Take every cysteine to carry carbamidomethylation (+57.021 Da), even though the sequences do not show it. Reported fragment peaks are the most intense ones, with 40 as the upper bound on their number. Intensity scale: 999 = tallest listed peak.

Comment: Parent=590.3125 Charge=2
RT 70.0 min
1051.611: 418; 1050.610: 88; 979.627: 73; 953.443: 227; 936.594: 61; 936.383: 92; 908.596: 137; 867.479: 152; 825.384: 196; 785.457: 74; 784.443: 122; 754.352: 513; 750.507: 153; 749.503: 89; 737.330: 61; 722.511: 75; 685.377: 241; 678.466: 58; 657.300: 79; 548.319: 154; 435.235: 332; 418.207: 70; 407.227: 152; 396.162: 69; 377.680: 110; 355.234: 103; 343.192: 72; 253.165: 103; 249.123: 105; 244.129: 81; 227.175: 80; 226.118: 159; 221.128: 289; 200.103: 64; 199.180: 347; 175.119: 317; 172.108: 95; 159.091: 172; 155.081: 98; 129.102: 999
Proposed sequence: LIQAPGFYDR [secure]
Molecular formula: C55H82N14O15; Share of listed intensity explained: 32%; Bonds covered: 5 of 9; Protein: Glutamate-1-semialdehyde 2,1-aminomutase (hemL, Q1LQM3); Protein positions: 319-328; Measured neutral mass: 1178.610 Da
Peak assignments:
- y1, 175.12
- a2, 199.18
- int(APG), 226.12
- b2, 227.18
- b3, 355.23
- y6 2+, 377.68
- y5, 657.30
- y6-NH3, 737.33
- y6, 754.35
- y7, 825.38
- y8, 953.44

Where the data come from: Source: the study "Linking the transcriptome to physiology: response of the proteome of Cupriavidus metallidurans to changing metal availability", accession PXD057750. The sample originates from Cupriavidus metallidurans CH34. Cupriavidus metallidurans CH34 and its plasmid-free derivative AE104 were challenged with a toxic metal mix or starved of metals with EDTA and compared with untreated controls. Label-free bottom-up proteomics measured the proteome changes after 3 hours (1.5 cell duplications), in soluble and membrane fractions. Sample conditions: medium: Tris-buffered mineral salt medium with sodium gluconate. Digestion: trypsin. MS2 spectra: HCD, acquired on Orbitrap Exploris 480.